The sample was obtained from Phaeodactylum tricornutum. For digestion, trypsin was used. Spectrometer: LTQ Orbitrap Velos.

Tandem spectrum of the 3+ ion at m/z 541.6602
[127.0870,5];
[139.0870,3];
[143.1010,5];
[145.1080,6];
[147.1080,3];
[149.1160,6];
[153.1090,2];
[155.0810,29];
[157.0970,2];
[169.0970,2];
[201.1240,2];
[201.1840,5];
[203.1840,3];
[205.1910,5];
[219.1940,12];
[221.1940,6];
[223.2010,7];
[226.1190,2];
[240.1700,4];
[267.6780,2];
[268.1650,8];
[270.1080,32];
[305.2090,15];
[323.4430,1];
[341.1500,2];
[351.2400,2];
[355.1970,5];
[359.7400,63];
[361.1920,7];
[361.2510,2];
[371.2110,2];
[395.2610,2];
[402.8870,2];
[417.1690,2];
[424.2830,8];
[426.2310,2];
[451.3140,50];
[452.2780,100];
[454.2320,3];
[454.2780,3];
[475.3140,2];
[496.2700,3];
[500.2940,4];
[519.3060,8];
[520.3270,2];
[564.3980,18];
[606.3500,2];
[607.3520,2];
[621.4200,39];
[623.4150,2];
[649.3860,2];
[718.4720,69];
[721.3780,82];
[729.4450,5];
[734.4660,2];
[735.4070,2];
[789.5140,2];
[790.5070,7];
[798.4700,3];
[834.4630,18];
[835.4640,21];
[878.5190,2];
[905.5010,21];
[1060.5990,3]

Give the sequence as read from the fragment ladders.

The neutral mass is 1621.959 Da for the 3+ precursor at m/z 541.6602.

For the y series, read from the C-terminus and start from water plus a proton (19.018):
y1 451.3140: +432.2962 = K(+304.21)
y2 564.3980: +113.0840 = L/I
y3 621.4200: +57.0220 = G
y4 718.4720: +97.0520 = P
y5 789.5140: +71.0420 = A
MH+ - last y ion: 833.45 = a stretch that the mass alone does not identify

Here is the b series, read from the N-terminus and starting from a proton (1.007):
b1 452.2780: +451.2707 = F with the terminal +304.21
b3 606.3500: +154.0720 = maybe G + P; order not shown
b4 721.3780: +115.0280 = D
b5 834.4630: +113.0850 = L/I
b6 905.5010: +71.0380 = A

What the steps support is [iTRAQ8plex]-F[154.0720 Da]DLAPGLK[iTRAQ8plex]; they leave the rest open. Mass does not tell L from I, so L stands for either.

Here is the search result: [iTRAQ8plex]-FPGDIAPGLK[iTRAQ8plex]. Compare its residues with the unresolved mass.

- PG: calculated 154.074, observed 154.0720
The whole peptide comes to 1621.965 Da, against 1621.959 measured.

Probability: 99%
Peak identities:
ion	m/z
y1+	451.3140
y2+	564.3980
y3+	621.4200
y4+	718.4720
y4++	359.7400
y5+	789.5140
y5++	395.2610
b1+	452.2780
b3+	606.3500
b4+	721.3780
b5+	834.4630
b6+	905.5010
a1+	424.2830
internal-PG-CO	127.0870
internal-PG	155.0810
internal-AP	169.0970
internal-APG	226.1190
internal-PGL	268.1650
internal-PGD	270.1080
cleaved tag	305.2090